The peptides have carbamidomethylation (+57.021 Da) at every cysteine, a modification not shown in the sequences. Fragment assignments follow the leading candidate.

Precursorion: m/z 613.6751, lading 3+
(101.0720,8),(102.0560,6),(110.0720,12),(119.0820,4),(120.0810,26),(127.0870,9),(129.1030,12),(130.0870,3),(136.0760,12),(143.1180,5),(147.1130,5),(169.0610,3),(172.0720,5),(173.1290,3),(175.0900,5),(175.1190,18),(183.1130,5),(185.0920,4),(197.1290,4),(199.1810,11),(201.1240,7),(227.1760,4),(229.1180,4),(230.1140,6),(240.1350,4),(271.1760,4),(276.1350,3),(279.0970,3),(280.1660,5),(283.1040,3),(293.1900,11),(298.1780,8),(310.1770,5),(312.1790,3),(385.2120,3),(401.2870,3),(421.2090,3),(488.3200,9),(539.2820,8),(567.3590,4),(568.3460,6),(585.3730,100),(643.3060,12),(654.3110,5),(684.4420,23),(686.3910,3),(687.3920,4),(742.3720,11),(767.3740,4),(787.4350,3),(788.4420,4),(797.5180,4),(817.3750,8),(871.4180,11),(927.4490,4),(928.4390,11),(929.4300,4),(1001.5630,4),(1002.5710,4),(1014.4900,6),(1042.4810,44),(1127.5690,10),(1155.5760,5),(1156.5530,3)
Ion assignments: 102.0560 = immonium E; 172.0720 = GN internal; 175.1190 = y(1); 185.0920 = PS internal; 197.1290 = VP internal; 199.1810 = LI-CO internal; 201.1240 = a(2); 227.1760 = LI internal; 229.1180 = b(2); 271.1760 = y(2)-NH3; 280.1660 = PSL-H2O internal; 293.1900 = y(5)²⁺; 298.1780 = PSL internal; 401.2870 = y(3); 488.3200 = y(4); 567.3590 = y(5)-H2O; 568.3460 = y(5)-NH3; 585.3730 = y(5); 643.3060 = b(5); 684.4420 = y(6); 742.3720 = b(6); 797.5180 = y(7); 871.4180 = b(7); 928.4390 = b(8); 1014.4900 = a(9); 1042.4810 = b(9); 1127.5690 = a(10); 1155.5760 = b(10)
Proposed peptides: {"DLREEVEGNIVPSLIR": "90%"}
Mods: none; Molecular formula: C79H135N23O27; Monoisotopic mass: 1837.9898 Da; Explained intensity: 64%; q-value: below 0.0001; Source protein: Fatty acid synthase subunit beta (cel-2, V5IMJ4); Residues: 477-492; Species: Neurospora crassa; Precursor neutral mass: 1838.003 Da

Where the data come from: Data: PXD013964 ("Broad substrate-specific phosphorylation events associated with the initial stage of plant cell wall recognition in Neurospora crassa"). The sample originates from Neurospora crassa. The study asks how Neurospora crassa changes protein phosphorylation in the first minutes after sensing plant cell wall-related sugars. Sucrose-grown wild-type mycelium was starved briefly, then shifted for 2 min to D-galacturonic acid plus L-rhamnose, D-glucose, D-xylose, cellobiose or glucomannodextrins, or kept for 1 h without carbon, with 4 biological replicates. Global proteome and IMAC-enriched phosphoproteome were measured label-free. Experimental condition: strain: FGSC 2489; genotype: wild type; medium: Vogel's salts, pre-grown on 2% sucrose; treatment: D-galacturonic acid + L-rhamnose; dose: 1 mM each; time: 2 minute. Enzymatic digestion was performed using trypsin. The mass spectrometer used for acquisition was Q Exactive.